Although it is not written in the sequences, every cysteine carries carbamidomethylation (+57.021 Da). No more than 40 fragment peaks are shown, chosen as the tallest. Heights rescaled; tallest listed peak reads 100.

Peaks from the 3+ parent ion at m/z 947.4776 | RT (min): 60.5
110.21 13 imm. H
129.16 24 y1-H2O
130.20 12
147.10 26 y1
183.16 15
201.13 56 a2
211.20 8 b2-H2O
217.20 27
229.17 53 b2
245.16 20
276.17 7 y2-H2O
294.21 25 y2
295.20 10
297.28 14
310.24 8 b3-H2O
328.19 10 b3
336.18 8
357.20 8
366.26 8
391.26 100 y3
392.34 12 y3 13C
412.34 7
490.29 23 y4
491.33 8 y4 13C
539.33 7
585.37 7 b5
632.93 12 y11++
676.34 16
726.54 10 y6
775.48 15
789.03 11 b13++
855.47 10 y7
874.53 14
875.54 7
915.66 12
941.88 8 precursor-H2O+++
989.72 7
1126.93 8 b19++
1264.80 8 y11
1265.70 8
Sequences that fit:
1. EVVEQEYRDQGKDPAQLEHVVPFK | 90%
Calculated monoisotopic mass: 2839.4141 Da; Intensity explained: 68%; Bonds covered: 11 of 23; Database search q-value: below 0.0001; Stretches of unproven order: E1-V2, E4-Q5, E6-D13, P14-L17

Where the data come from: Digestion enzyme: trypsin. The experiment used Orbitrap Fusion Lumos as its mass spectrometer. The fragment scans are low resolution (about ±0.5 m/z).